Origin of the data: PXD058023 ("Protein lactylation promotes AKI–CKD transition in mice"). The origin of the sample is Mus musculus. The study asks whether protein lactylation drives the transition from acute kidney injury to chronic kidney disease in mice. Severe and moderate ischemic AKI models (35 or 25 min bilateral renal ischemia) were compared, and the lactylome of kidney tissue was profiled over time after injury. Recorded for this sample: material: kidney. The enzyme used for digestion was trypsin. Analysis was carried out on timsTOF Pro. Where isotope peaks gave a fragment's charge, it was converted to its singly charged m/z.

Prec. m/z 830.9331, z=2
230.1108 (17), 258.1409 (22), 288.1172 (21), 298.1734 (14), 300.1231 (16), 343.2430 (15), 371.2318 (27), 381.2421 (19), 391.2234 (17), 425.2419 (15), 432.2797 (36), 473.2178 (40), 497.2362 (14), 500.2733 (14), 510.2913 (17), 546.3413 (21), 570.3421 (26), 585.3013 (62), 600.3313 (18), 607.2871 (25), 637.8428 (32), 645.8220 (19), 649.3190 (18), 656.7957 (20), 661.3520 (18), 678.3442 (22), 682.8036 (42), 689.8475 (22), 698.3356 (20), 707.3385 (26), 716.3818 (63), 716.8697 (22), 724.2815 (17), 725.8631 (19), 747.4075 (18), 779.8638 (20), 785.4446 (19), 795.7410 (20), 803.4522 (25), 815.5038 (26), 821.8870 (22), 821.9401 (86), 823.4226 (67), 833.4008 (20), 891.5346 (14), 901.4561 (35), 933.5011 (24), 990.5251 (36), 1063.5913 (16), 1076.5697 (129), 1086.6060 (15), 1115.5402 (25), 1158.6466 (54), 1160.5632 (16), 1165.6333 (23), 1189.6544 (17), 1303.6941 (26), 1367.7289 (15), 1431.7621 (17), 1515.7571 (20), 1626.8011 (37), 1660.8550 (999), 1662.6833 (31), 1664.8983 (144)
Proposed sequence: TQQNLSWEEIAKK(+86.04)
Match confidence: low, 55%
Also possible: TQQNLSWEEIAK(+86.04)K (very low, 30%)
Source protein: 2-methoxy-6-polyprenyl-1,4-benzoquinol methylase, mitochondrial (Coq5, Q9CXI0)
Protein's organism: Mus musculus
Neutral mass: 1659.852 Da
What each peak is, taking the likeliest candidate:
precursor+ 1660.8550
y8+ 1076.5697
precursor-H2O++ 821.9401
y11++ 716.3818
b5+ 585.3013
y3+ 432.2797
y10+ 1303.6941
y6+ 803.4522
y6-H2O+ 785.4446
b2+ 230.1108
y11+ 1431.7621
y9+ 1189.6544